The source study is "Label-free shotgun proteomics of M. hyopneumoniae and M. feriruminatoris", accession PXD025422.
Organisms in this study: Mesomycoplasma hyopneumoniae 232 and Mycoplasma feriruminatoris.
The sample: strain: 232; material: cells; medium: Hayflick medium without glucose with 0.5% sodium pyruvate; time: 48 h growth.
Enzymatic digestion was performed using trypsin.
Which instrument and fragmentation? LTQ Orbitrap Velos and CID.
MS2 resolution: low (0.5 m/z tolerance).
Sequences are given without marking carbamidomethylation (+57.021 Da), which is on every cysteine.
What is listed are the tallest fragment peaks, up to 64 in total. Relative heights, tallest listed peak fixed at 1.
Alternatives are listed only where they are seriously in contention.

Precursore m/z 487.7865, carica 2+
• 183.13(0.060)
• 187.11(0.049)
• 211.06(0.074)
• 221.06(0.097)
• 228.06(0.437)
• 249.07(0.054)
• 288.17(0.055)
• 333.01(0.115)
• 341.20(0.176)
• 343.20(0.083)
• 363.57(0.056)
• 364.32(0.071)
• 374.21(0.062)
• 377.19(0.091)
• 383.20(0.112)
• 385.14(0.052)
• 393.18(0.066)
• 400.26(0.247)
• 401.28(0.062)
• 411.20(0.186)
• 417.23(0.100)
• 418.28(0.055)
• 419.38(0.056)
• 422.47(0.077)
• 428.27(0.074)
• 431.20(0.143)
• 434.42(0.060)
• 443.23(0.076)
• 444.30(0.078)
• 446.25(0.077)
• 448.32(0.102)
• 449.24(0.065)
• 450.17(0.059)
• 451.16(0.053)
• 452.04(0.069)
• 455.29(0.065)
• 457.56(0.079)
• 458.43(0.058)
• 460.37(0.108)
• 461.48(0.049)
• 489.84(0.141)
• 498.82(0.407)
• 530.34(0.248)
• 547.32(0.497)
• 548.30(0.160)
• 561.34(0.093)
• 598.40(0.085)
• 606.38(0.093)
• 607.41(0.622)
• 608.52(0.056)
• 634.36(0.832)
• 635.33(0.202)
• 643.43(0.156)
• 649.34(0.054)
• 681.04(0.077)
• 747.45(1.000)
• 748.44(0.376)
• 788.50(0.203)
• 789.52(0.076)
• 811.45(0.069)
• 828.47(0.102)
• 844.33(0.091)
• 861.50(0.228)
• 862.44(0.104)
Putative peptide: INLSFGPVK
Chance of being right: 0.99
Mods: none | Chemical formula: C46H75N11O12 | Monoisotopic mass: 973.5597 Da | Precursor mass error: -1.3 ppm | Intensity explained: 57% | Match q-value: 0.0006 | Residues the ladder does not order: P7-V8
Annotation:
• 183.13(0.060) <unassigned>
• 187.11(0.049) <unassigned>
• 211.06(0.074) <b2-17>
• 221.06(0.097) <unassigned>
• 228.06(0.437) <b2>
• 249.07(0.054) <unassigned>
• 288.17(0.055) <unassigned>
• 333.01(0.115) <unassigned>
• 341.20(0.176) <b3>
• 343.20(0.083) <y3>
• 363.57(0.056) <unassigned>
• 364.32(0.071) <unassigned>
• 374.21(0.062) <y7^2>
• 377.19(0.091) <unassigned>
• 383.20(0.112) <y4-17>
• 385.14(0.052) <unassigned>
• 393.18(0.066) <unassigned>
• 400.26(0.247) <y4>
• 401.28(0.062) <y4 iso1>
• 411.20(0.186) <b4-17>
• 417.23(0.100) <unassigned>
• 418.28(0.055) <unassigned>
• 419.38(0.056) <unassigned>
• 422.47(0.077) <unassigned>
• 428.27(0.074) <b4>
• 431.20(0.143) <y8^2>
• 434.42(0.060) <unassigned>
• 443.23(0.076) <unassigned>
• 444.30(0.078) <unassigned>
• 446.25(0.077) <unassigned>
• 448.32(0.102) <unassigned>
• 449.24(0.065) <unassigned>
• 450.17(0.059) <unassigned>
• 451.16(0.053) <unassigned>
• 452.04(0.069) <unassigned>
• 455.29(0.065) <unassigned>
• 457.56(0.079) <unassigned>
• 458.43(0.058) <unassigned>
• 460.37(0.108) <unassigned>
• 461.48(0.049) <unassigned>
• 489.84(0.141) <unassigned>
• 498.82(0.407) <unassigned>
• 530.34(0.248) <y5-17>
• 547.32(0.497) <y5>
• 548.30(0.160) <y5 iso1>
• 561.34(0.093) <unassigned>
• 598.40(0.085) <unassigned>
• 606.38(0.093) <unassigned>
• 607.41(0.622) <unassigned>
• 608.52(0.056) <unassigned>
• 634.36(0.832) <y6>
• 635.33(0.202) <y6 iso1>
• 643.43(0.156) <unassigned>
• 649.34(0.054) <unassigned>
• 681.04(0.077) <unassigned>
• 747.45(1.000) <y7>
• 748.44(0.376) <y7 iso1>
• 788.50(0.203) <unassigned>
• 789.52(0.076) <unassigned>
• 811.45(0.069) <b8-17>
• 828.47(0.102) <b8>
• 844.33(0.091) <unassigned>
• 861.50(0.228) <y8>
• 862.44(0.104) <y8 iso1>